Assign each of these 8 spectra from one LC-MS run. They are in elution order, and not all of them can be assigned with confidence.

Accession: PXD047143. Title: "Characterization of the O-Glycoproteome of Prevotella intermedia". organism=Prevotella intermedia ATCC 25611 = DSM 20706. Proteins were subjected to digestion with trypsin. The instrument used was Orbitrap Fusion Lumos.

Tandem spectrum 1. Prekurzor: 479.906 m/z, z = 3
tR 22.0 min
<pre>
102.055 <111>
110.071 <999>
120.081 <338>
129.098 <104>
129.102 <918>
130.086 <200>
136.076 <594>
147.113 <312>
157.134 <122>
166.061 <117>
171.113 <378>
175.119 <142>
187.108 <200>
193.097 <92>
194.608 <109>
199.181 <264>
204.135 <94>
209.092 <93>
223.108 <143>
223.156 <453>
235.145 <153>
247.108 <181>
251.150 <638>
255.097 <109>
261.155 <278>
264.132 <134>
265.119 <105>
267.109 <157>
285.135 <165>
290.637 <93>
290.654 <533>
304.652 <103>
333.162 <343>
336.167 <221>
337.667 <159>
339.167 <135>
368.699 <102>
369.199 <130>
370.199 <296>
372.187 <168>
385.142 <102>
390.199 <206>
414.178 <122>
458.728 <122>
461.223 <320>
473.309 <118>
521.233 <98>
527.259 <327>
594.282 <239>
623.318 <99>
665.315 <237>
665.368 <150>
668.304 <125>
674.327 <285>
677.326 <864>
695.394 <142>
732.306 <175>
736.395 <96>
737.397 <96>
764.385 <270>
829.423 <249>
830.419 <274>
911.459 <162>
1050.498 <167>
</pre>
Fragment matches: y1 = 147.113, y2 = 261.155, y3 = 390.199, y4 = 527.259, y4++ = 264.132, y5 = 674.327, y5++ = 337.667, y7 = 830.419, y9 = 1050.498, y10++ = 594.282, b2 = 251.150, b3++ = 194.608, b5++ = 304.652, b6 = 665.315, b6++ = 333.162, b7 = 764.385, b8 = 911.459, y1-H2O = 129.102, y1-NH3 = 130.086, y3-H2O = 372.187, b3-H2O = 370.199, a2 = 223.156, a7 = 736.395, HE internal = 267.109, FH internal = 285.135, FHE internal = 414.178, E immonium = 102.055, H immonium = 110.071, F immonium = 120.081, Y immonium = 136.076
Rank 1: HLHGYGVFHENK
Match confidence: near certain, 99%
PTMs: none | Specificity: one end was not made by the enzyme

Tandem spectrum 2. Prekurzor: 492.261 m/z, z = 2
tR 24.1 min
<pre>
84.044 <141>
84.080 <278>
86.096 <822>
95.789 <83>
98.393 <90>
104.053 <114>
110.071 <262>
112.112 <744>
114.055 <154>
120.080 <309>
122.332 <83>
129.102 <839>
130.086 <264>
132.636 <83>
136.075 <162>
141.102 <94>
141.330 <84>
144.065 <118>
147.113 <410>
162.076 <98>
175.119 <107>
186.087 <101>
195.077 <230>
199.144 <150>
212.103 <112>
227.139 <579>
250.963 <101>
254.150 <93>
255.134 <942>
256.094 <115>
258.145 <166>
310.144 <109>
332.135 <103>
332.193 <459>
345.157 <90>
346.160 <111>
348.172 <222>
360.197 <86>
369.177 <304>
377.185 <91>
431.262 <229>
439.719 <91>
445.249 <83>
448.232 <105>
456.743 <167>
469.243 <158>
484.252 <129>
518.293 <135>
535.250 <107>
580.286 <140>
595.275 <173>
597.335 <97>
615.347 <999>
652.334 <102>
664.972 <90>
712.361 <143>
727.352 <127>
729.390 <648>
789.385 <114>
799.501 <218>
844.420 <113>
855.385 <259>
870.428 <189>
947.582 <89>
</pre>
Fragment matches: y1 = 147.113, y3 = 332.193, y4 = 431.262, y5 = 518.293, y6 = 615.347, y7 = 729.390, y8 = 844.420, b2 = 255.134, b3 = 369.177, b6 = 652.334, y1-H2O = 129.102, y1-NH3 = 130.086, y2-NH3 = 258.145, y6-H2O = 597.335, y7-NH3 = 712.361, b5-H2O = 535.250, a1 = 112.112, a2 = 227.139, GQ internal = 186.087, NP internal = 212.103, PSVGQ internal = 469.243, Q-NH3 immonium = 84.044, K-NH3 immonium = 84.080, L/I immonium = 86.096
Rank 1: (+26)-IDNPSVGQK
Match confidence: very likely, 90%
PTMs: an acetaldehyde adduct on the N-terminus

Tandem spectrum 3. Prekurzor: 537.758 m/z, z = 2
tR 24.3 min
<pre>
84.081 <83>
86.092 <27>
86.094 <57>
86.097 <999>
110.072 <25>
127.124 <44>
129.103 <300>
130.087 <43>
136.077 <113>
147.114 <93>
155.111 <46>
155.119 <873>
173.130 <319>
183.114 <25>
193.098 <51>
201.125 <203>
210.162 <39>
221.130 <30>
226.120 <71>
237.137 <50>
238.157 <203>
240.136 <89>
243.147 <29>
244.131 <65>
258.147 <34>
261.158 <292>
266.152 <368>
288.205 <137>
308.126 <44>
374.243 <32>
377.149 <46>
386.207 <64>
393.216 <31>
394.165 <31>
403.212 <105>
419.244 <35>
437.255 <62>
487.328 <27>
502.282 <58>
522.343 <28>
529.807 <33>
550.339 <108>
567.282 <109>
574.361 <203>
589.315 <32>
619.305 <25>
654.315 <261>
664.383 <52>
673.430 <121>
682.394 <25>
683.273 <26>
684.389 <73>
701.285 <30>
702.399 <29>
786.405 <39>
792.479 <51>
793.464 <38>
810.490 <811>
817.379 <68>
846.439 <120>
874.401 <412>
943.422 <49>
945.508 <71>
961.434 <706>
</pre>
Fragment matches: y1 = 147.114, y2 = 261.158, y4 = 567.282, y5 = 654.315, y6 = 817.379, y7 = 874.401, y8 = 961.434, b2 = 201.125, b3 = 258.147, y1-H2O = 129.103, y1-NH3 = 130.087, y2-H2O = 243.147, y2-NH3 = 244.131, y3-H2O = 386.207, y8-H2O = 943.422, b2-H2O = 183.114, b3-H2O = 240.136, a2 = 173.130, SGY internal = 308.126, SYE(me) internal = 394.165, K-NH3 immonium = 84.081, L/I immonium = 86.097, Y immonium = 136.077
Rank 1: ISGYSYE(me)NK
Match confidence: very likely, 90%
PTMs: methylation on E7

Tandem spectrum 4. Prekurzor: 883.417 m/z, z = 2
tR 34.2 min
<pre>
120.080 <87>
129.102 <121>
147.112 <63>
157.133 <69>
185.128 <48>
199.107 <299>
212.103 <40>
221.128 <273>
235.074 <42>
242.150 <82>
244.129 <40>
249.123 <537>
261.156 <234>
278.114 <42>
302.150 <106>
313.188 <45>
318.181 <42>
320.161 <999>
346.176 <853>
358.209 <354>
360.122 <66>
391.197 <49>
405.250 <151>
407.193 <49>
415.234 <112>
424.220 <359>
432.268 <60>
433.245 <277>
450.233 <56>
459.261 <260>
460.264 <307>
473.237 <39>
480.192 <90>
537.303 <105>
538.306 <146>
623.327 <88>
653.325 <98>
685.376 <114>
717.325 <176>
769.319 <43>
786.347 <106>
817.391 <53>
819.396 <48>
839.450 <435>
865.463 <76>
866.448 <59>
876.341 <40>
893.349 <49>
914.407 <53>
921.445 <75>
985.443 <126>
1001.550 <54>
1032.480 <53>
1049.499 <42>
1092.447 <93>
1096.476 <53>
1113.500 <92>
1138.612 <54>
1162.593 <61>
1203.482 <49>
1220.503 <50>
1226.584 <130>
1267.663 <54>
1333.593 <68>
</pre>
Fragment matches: no ion series assigned
Rank 1: no peptide assigned

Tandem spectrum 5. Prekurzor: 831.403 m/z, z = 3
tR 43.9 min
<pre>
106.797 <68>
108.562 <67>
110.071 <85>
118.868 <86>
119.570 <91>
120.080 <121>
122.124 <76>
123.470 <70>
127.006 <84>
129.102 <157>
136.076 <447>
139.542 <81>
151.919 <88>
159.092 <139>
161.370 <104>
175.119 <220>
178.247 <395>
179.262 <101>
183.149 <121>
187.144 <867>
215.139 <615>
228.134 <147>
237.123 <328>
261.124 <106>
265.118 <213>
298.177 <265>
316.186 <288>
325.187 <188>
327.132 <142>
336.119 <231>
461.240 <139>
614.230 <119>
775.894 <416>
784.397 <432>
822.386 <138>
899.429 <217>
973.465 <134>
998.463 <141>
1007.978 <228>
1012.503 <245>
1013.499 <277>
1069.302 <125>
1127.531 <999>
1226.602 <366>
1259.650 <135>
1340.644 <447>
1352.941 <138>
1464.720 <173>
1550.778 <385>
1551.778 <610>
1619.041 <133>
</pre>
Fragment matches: y1 = 175.119, y6 = 784.397, y7 = 899.429, y8 = 1012.503, y9 = 1127.531, y10 = 1226.602, y11 = 1340.644, y13 = 1550.778, y13++ = 775.894, b2 = 215.139, b3 = 316.186, b3-H2O = 298.177, b4-H2O = 461.240, a2 = 187.144, LN internal = 228.134, TY-CO internal = 237.123, TY internal = 265.118, PLN internal = 325.187, YY internal = 327.132, YGD internal = 336.119, H immonium = 110.071, Y immonium = 136.076, y8 13C = 1013.499, y13 13C = 1551.778
Rank 1: TLTYYGDQPLNVDLDSE(me)HLER
Match confidence: toss-up, 45%
Other contenders: TLTYYGDQPLNVDLDSEHLE(me)R - toss-up, 45%; another sequence or form - long shot, 10%
The peaks do not settle the modification site.

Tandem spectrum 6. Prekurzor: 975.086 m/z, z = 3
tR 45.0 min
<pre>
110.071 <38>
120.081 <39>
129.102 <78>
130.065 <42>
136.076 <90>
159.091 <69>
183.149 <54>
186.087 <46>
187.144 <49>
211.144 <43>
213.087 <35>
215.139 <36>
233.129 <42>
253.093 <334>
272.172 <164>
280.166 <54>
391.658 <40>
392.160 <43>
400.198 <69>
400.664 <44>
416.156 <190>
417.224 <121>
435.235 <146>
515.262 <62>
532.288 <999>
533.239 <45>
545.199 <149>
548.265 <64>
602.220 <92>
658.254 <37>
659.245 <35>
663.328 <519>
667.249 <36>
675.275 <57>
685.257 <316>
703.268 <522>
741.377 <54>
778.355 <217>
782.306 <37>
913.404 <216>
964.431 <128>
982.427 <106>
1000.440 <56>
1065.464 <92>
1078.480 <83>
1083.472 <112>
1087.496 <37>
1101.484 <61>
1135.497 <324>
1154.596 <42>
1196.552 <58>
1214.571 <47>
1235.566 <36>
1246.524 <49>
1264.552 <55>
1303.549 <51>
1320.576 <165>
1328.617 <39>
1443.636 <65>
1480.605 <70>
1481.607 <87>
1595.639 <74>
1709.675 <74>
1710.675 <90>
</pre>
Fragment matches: y2 = 272.172, y3 = 435.235, y4 = 532.288, y5 = 663.328, y6 = 778.355, y7 = 964.431, y8 = 1078.480, y9 = 1135.497, y11 = 1320.576, y12 = 1480.605, y13 = 1595.639, y14 = 1709.675, b2 = 253.093, b3 = 416.156, b4 = 545.199, b5 = 602.220, b6 = 703.268, b7++ = 400.664, b8 = 913.404, b9 = 1000.440, b10 = 1101.484, b11 = 1214.571, b12 = 1328.617, b13 = 1443.636, y3-H2O = 417.224, y4-NH3 = 515.262, y10-NH3 = 1246.524, y11-NH3 = 1303.549, b6-H2O = 685.257, b7-H2O = 782.306, b7-H2O++ = 391.658, b9-H2O = 982.427, b10-H2O = 1083.472, b11-H2O = 1196.552, a6 = 675.275, PL-CO internal = 183.149, GQ internal = 186.087, TL-CO internal = 187.144, PL internal = 211.144, TL internal = 215.139, MPYR internal = 548.265, H immonium = 110.071, Y immonium = 136.076, W immonium = 159.091, y12 13C = 1481.607, y14 13C = 1710.675
Rank 1: DHYEGTPLSTLNDC(cam)GQGNWDMPYRP
Match confidence: near certain, 99%
PTMs: carbamidomethylation on C14 | Specificity: one end was not made by the enzyme

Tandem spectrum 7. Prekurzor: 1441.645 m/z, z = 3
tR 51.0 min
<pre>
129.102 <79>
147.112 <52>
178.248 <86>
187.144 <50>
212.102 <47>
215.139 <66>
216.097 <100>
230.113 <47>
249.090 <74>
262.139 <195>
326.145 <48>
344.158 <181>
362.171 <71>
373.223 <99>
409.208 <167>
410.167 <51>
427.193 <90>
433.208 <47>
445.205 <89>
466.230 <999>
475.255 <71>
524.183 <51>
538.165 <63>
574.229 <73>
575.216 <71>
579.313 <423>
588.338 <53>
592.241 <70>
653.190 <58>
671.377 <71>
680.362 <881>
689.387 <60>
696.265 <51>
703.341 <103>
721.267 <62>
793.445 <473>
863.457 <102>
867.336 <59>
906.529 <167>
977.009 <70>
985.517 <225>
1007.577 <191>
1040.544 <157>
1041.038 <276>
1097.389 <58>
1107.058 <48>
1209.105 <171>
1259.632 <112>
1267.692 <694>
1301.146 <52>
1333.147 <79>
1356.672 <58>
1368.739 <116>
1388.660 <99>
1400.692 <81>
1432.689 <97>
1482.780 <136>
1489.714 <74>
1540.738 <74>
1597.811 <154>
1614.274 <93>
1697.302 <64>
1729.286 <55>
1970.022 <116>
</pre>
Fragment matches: y1 = 147.112, y2 = 262.139, y3 = 409.208, y4 = 466.230, y5 = 579.313, y6 = 680.362, y7 = 793.445, y8 = 906.529, y9 = 1007.577, y11 = 1267.692, y12 = 1368.739, y13 = 1482.780, y14 = 1597.811, y15++ = 863.457, y17 = 1970.022, y17++ = 985.517, y19++ = 1107.058, y21++ = 1209.105, y22++ = 1259.632, y23++ = 1333.147, y25++ = 1432.689, y26++ = 1489.714, b2 = 216.097, b3 = 344.158, b4 = 445.205, b7 = 867.336, b9 = 1097.389, y1-H2O = 129.102, y17-NH3++ = 977.009, y18-H2O++ = 1040.544, y18-NH3++ = 1041.038, y23-CH4SO++ = 1301.146, y24-NH3++ = 1388.660, y25-CH4SO++ = 1400.692, b3-H2O = 326.145, b4-H2O = 427.193, b6-H2O = 721.267, TI-CO internal = 187.144, QT-H2O internal = 212.102, TI internal = 215.139, QT internal = 230.113, M(ox)T internal = 249.090, TPY internal = 362.171, PFK internal = 373.223, IGFD internal = 433.208, PYTI internal = 475.255, QTMM(diox) internal = 524.183, MM(diox)QD internal = 538.165, PYTII internal = 588.338, PYTIIT internal = 689.387, PFKDNT internal = 703.341
Rank 1: TNQTMM(diox)QDDFTNAQM(ox)TGFDQPFKDNTPYTIITIGFDK
Match confidence: toss-up, 55%
Other contenders: TNQTM(diox)MQDDFTNAQM(ox)TGFDQPFKDNTPYTIITIGFDK - long shot, 15%; TNQTM(diox)MQDDFTNAQM(ox)TGFDQPFKDNTPYTIITLGFDK - long shot, 15%

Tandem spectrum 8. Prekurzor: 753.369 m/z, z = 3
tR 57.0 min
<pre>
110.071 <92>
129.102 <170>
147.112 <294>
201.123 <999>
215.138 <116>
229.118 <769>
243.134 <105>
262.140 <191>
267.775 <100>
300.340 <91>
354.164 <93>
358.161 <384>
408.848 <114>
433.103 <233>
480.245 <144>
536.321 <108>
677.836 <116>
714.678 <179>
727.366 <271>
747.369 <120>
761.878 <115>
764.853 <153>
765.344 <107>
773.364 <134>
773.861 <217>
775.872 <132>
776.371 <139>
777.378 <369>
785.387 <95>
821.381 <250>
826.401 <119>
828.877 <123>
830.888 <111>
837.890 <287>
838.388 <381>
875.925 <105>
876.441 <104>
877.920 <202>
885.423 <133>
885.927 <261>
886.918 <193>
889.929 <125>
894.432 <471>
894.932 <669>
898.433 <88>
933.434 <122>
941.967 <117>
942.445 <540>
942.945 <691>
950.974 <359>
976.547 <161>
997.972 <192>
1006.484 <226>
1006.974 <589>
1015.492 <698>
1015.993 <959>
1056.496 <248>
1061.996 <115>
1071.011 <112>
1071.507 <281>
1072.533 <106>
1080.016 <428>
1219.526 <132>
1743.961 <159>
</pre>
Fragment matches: y1 = 147.112, y2 = 262.140, y4 = 480.245, y10 = 1219.526, y13++ = 773.364, y14++ = 837.890, y15++ = 894.432, y16++ = 950.974, y17++ = 1015.492, y18++ = 1080.016, b2 = 229.118, b3 = 358.161, y1-H2O = 129.102, y13-NH3++ = 764.853, y14-H2O++ = 828.877, y15-H2O++ = 885.423, y15-NH3++ = 885.927, y16-H2O++ = 941.967, y17-H2O++ = 1006.484, y17-NH3++ = 1006.974, y18-H2O++ = 1071.011, y18-NH3++ = 1071.507, a2 = 201.123, prec-H2O+++ = 747.369, EI-CO internal = 215.138, EI internal = 243.134, y13++ 13C = 773.861, y14++ 13C = 838.388, y15++ 13C = 894.932, y17++ 13C = 1015.993
Rank 1: VEEIIENVIYQIPAEFADK and a calcium ion in place of two protons (+37.947 Da), position not fixed by the fragments
Match confidence: very likely, 90%